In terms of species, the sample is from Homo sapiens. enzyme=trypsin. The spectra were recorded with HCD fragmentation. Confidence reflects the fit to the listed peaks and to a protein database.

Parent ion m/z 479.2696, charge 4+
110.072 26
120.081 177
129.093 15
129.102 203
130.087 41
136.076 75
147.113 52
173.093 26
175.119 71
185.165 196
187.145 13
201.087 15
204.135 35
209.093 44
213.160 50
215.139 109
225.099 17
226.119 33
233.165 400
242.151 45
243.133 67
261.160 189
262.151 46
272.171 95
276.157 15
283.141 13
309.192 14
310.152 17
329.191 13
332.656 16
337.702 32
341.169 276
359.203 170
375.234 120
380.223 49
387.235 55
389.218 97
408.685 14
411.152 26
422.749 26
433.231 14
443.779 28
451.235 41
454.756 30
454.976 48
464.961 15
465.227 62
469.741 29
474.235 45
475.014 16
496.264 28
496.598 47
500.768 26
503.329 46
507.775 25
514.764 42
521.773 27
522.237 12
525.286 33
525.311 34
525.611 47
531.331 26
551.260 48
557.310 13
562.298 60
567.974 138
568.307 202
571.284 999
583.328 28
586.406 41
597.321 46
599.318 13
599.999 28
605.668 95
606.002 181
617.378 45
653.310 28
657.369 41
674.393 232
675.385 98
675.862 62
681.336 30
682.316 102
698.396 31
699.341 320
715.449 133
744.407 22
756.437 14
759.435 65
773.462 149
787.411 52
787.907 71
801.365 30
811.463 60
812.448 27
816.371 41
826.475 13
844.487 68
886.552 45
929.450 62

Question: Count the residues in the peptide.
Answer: 17 residues.

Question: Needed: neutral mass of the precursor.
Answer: Neutral mass = 4 × (m/z − 1.00728) = 1913.049 Da.

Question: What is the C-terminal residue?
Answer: Arginine [R].

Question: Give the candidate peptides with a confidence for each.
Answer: VLKSHGQDYLVGNKLSR [very high]

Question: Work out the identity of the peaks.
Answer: 110.072: immonium H | 136.076: immonium Y | 175.119: y1 | 185.165: a2 | 213.160: b2 | 262.151: y2 | 309.192: y5(2+) | 329.191: y6-NH3(2+) | 337.702: y6(2+) | 375.234: y3 | 387.235: y7(2+) | 433.231: b8(2+) | 443.779: y8(2+) | 475.014: parent-NH3(4+) | 496.264: y13(3+) | 496.598: y13(3+) M+1 | 503.329: y4 | 514.764: b9(2+) | 525.311: y9(2+) | 562.298: b10-H2O(2+) | 567.974: y15(3+) | 568.307: y15(3+) M+1 | 605.668: y16(3+) | 606.002: y16(3+) M+1 | 617.378: y5 | 657.369: y6-NH3 | 674.393: y6 | 756.437: y7-NH3 | 773.462: y7 | 787.411: y14(2+) | 787.907: y14(2+) M+1 | 886.552: y8

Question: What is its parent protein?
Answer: Glutathione S-transferase A1 (GSTA1, P08263), residues 139 to 155 (shared; other genes: 1).

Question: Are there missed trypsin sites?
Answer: 2 skipped, after K3 and K14.

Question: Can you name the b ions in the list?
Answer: b2, b8 and b9.

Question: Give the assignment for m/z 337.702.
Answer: At m/z 337.702: y6(2+), corresponding to the last 6 residues (GNKLSR), charge 2+.